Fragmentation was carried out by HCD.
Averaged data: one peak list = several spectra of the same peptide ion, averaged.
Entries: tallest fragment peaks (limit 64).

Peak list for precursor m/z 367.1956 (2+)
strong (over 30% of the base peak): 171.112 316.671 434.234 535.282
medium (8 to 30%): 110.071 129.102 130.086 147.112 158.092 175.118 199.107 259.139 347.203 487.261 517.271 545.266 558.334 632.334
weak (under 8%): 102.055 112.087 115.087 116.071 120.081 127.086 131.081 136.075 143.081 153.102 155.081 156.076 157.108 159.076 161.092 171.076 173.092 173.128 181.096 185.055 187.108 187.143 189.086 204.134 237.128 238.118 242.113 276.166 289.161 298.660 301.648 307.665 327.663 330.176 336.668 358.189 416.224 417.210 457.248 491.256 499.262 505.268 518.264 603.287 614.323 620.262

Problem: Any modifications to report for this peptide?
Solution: Negative.

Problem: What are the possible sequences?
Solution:
#1 TPTSATR (confidence 0.99)

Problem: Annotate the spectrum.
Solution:
- 175.118: y1
- 276.166: y2
- 347.203: y3
- 434.234: y4
- 535.282: y5
- 632.334: y6
- 316.671: y6^2+
- 199.107: b2
- 157.108: y1-H2O
- 158.092: y1-NH3
- 259.139: y2-NH3
- 330.176: y3-NH3
- 416.224: y4-H2O
- 417.210: y4-NH3
- 517.271: y5-H2O
- 614.323: y6-H2O
- 307.665: y6-H2O^2+
- 181.096: b2-H2O
- 171.112: a2
- 358.189: precursor-H2O^2+
- 131.081: internal SA-CO
- 155.081: internal AT-H2O
- 159.076: internal SA
- 161.092: internal TS-CO
- 171.076: internal TS-H2O
- 173.092: internal AT
- 189.086: internal TS
- 112.087: R-NH3 immonium

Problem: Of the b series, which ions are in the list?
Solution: b2.

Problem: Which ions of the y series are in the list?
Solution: y1, y2, y3, y4, y5 and y6.

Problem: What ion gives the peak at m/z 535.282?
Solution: m/z 535.282 corresponds to y5, i.e. the last 5 residues (TSATR), charge 1+.

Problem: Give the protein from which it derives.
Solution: Modulator of FtsH protease HflC (hflC, P0ABC3), residues 328 to 334.